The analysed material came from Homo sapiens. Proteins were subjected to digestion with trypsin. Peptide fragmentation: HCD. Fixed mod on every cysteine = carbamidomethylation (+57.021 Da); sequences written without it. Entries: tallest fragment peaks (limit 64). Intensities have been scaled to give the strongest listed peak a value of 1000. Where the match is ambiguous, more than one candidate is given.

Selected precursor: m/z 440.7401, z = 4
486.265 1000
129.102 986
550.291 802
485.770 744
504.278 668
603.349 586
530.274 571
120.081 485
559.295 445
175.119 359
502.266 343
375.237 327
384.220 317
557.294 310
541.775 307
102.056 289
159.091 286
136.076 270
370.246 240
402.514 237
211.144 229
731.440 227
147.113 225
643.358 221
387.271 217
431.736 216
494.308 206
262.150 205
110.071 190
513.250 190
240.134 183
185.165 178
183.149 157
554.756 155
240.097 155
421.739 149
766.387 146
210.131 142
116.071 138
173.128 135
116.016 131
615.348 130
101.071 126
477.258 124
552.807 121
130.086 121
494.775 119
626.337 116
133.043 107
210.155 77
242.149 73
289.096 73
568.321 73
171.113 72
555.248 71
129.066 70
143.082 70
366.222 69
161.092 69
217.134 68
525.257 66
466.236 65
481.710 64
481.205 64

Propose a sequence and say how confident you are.
- KLQCLEQEKVELSR (firm)

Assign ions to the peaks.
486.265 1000 y4-H2O
129.102 986 n/a
550.291 802 y9-H2O 2+
485.770 744 y8-H2O 2+
504.278 668 y4
603.349 586 y5
530.274 571 b4
120.081 485 n/a
559.295 445 y9 2+
175.119 359 y1
502.266 343 n/a
375.237 327 y3
384.220 317 n/a
557.294 310 n/a
541.775 307 n/a
102.056 289 E immonium
159.091 286 n/a
136.076 270 n/a
370.246 240 b3
402.514 237 n/a
211.144 229 n/a
731.440 227 y6
147.113 225 n/a
643.358 221 b5
387.271 217 n/a
431.736 216 n/a
494.308 206 n/a
262.150 205 y2
110.071 190 n/a
513.250 190 b4-NH3
240.134 183 n/a
185.165 178 n/a
183.149 157 n/a
554.756 155 n/a
240.097 155 n/a
421.739 149 y7-H2O 2+
766.387 146 n/a
210.131 142 n/a
116.071 138 n/a
173.128 135 n/a
116.016 131 n/a
615.348 130 n/a
101.071 126 Q immonium
477.258 124 n/a
552.807 121 n/a
130.086 121 n/a
494.775 119 y8 2+
626.337 116 b5-NH3
133.043 107 C(cam) immonium
210.155 77 n/a
242.149 73 internal LQ
289.096 73 internal QC
568.321 73 n/a
171.113 72 n/a
555.248 71 n/a
129.066 70 n/a
143.082 70 n/a
366.222 69 y6 2+
161.092 69 n/a
217.134 68 n/a
525.257 66 n/a
466.236 65 n/a
481.710 64 n/a
481.205 64 n/a

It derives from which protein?
Serine/threonine-protein kinase MRCK gamma (CDC42BPG, Q6DT37), residues 418 to 431.

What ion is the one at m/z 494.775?
m/z 494.775 is y8 2+: the last 8 residues (QEKVELSR), charge 2+.